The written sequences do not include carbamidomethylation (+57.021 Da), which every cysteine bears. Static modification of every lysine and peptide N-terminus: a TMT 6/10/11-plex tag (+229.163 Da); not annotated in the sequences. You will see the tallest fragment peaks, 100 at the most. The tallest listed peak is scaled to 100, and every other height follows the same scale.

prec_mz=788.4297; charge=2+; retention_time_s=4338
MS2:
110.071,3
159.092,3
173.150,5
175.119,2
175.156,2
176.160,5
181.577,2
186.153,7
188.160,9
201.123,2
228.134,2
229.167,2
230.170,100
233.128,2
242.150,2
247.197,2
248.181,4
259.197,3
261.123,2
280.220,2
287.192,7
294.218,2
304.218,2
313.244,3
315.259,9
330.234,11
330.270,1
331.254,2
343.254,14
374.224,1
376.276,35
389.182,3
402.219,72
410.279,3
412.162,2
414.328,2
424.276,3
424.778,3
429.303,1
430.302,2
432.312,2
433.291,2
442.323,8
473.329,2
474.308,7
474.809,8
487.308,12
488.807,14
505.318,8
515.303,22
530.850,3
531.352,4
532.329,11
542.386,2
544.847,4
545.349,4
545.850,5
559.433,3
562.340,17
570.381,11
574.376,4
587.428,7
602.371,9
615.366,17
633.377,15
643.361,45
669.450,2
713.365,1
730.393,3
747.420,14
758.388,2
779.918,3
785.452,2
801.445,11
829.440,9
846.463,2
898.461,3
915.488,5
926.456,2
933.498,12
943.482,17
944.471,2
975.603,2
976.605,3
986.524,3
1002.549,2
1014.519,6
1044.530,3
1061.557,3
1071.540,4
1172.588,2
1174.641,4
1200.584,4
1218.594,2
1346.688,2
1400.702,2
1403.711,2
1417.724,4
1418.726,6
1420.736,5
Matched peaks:
y1 +K: 376.276
y2 +E: 505.318
y3 +G: 562.340
y4 +A: 633.377
y5 +N: 747.420
y6 +W: 933.498
y7 +Q: 1061.557
y8 +L: 1174.641
b1 +G: 287.192
b2 +D: 402.219
b3 +L: 515.303
b4 +Q: 643.361
b5 +W: 829.440
b6 +N: 943.482
b7 +A: 1014.519
b8 +G: 1071.540
b9 +E: 1200.584
y4-H2O: 615.366
y5-NH3: 730.393
y6-H2O: 915.488
y7-NH3: 1044.530
b6-NH3: 926.456
a1: 259.197
a2: 374.224
a3: 487.308
a5: 801.445
a7: 986.524
a9: 1172.588
precursor-NH3++: 779.918
int LQ: 242.150
W immonium: 159.092
intact tag: 230.170
Likeliest peptide: GDLQWNAGEK 99%
Modifications: only the fixed ones | Chemical formula: C64[13C]8H112N16[15N]2O21 | Error: -0.6 ppm | Matched intensity: 64% | From protein: Clathrin coat assembly protein AP180 (Snap91, Q61548) | Organism: Mus musculus | Observed mass: 1574.845 Da | Order not fixed by the main ion series: none

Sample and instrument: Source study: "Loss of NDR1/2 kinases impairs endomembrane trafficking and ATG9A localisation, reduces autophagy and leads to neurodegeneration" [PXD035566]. Species sampled: Mus musculus. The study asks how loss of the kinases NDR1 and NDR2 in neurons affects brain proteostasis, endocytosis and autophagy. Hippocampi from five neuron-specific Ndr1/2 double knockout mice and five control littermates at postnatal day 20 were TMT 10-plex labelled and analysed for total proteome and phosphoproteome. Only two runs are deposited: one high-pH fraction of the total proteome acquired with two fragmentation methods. Sample details: strain: C57BL/6J background; material: hippocampus; time: postnatal day 20; extract: total proteome (phospho-enrichment flow-through), high-pH reversed-phase fraction; tmt mix: 5 control and 5 Ndr1/2 double knockout hippocampi; fraction: high-pH fraction 4. The peptides result from digestion with trypsin. Instrument = Orbitrap Eclipse; fragmentation = HCD.